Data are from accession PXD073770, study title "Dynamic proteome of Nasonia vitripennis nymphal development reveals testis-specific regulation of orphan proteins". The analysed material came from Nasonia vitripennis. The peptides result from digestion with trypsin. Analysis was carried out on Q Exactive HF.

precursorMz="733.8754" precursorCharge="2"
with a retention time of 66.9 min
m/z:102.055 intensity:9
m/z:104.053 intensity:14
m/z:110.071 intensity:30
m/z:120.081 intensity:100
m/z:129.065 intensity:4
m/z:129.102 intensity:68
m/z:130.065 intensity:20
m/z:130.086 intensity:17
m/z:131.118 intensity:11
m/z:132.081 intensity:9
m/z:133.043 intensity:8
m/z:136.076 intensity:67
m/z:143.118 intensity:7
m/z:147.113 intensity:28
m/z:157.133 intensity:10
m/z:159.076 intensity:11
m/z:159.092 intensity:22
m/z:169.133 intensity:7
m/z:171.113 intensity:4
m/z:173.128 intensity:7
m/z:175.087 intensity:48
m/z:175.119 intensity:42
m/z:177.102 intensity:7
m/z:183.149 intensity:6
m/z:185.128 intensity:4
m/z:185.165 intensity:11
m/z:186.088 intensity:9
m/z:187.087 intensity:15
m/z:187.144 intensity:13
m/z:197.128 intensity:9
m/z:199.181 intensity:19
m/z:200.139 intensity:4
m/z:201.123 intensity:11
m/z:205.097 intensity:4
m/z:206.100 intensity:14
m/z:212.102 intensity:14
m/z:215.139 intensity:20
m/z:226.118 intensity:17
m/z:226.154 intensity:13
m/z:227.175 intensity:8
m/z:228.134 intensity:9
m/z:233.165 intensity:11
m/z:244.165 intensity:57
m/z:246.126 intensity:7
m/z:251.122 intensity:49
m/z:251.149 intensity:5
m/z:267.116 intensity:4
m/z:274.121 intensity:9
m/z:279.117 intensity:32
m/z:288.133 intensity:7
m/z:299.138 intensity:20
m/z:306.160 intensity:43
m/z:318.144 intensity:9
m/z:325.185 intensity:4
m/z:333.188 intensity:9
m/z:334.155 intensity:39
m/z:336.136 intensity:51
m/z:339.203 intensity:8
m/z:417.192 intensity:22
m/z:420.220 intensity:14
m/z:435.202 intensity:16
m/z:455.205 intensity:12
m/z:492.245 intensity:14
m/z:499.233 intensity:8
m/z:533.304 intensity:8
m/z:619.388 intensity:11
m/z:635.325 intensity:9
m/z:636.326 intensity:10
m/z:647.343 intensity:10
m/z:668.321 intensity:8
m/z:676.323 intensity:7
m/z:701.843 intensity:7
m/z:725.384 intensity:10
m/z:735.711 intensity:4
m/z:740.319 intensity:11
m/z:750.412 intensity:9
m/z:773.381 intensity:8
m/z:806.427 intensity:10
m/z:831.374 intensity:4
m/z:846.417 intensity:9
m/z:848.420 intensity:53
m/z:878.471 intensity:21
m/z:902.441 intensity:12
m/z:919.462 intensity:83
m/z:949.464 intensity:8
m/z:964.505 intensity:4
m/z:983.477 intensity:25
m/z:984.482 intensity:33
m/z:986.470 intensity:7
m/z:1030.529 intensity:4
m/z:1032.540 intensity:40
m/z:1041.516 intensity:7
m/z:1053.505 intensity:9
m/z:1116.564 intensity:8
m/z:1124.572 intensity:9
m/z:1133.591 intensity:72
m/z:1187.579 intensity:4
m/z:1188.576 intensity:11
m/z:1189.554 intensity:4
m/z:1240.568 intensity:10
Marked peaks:
y1 +R 175.119
y3 +SA 333.188
y4 +S 420.220
y5 +L 533.304
y6 +N 647.343
y8 +NS 848.420
y9 +A 919.462
y10 +L 1032.540
y11 +T 1133.591
b2 +FW 334.155
b3 +T 435.202
b3-H2O 417.192
a2 306.160
imm. F 120.081
imm. W 159.092
Suggested sequence: FWTLANSNLSSAR
Probability correct: 0.99
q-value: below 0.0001
Protein's organism: Nasonia vitripennis
Residues whose order the peaks leave open: F1-W2, N6-S7, S11-A12